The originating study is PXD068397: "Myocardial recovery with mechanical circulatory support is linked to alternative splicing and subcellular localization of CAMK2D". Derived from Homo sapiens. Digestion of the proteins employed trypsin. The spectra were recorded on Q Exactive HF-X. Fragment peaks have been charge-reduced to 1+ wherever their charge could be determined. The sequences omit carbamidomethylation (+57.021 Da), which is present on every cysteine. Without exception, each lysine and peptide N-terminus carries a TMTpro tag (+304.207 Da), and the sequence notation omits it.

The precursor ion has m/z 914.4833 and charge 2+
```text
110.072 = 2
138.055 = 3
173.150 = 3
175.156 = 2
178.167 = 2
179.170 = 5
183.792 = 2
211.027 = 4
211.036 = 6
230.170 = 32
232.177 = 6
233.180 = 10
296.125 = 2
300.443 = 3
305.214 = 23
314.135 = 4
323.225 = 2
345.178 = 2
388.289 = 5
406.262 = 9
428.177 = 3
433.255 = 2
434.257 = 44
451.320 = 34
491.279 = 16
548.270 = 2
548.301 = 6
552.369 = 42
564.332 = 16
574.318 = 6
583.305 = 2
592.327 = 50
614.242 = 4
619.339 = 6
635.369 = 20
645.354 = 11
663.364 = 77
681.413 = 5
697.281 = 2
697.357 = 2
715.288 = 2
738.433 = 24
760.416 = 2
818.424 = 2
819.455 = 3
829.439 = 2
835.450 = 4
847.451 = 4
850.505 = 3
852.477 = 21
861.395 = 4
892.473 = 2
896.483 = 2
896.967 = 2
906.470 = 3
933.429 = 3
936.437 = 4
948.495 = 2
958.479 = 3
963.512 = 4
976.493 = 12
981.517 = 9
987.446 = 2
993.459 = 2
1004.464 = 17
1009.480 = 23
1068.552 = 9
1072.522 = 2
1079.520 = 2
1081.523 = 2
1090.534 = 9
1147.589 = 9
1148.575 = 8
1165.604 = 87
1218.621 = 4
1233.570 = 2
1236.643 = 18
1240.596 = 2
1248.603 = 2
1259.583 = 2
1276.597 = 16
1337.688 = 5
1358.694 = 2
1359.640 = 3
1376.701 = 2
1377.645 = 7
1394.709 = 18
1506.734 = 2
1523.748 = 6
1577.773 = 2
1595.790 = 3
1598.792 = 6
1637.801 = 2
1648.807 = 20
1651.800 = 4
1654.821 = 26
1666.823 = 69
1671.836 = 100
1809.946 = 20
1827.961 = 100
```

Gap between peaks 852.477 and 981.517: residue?
Observed difference: 129.040. Matching residue: glutamate (E). Residue mass: 129.043.

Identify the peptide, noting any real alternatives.
EGTAPSENGETK
ID confidence: very high, 99%

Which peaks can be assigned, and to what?
PSE-18 internal at 296.13; whole tag at 305.21; PSE internal at 314.14; a(1) at 406.26; PSEN internal at 428.18; b(1) at 434.26; y(1) at 451.32; b(2) at 491.28; y(2) at 552.37; a(3) at 564.33; b(3)-18 at 574.32; y(8)^2+ at 583.31; b(3) at 592.33; PSENGE internal at 614.24; a(4) at 635.37; b(4)-18 at 645.35; b(4) at 663.36; y(3) at 681.41; y(4) at 738.43; b(5) at 760.42; a(6) at 819.46; b(6)-18 at 829.44; y(5)-17 at 835.45; b(6) at 847.45; y(5) at 852.48; a(7) at 948.50; b(7)-18 at 958.48; y(6)-18 at 963.51; b(7) at 976.49; y(6) at 981.52; y(7) at 1068.55; b(8)-18 at 1072.52; b(8) at 1090.53; y(8)-18 at 1147.59; y(8)-17 at 1148.58; y(8) at 1165.60; y(9)-18 at 1218.62; y(9) at 1236.64; a(10) at 1248.60; b(10)-17 at 1259.58; b(10) at 1276.60; y(10) at 1337.69; b(11)-18 at 1359.64; y(11)-18 at 1376.70; b(11) at 1377.65; y(11) at 1394.71; prec at 1827.96

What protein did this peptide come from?
High mobility group nucleosome-binding domain-containing protein 3 (HMGN3, Q15651), residues 73 to 84.

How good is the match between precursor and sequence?
The calculated value is m/z 914.4826, and the resulting error is +0.7 ppm.

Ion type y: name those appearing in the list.
y1, y2, y3, y4, y5, y6, y7, y8, y9, y10 and y11.

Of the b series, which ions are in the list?
b1, b2, b3, b4, b5, b6, b7, b8, b10 and b11.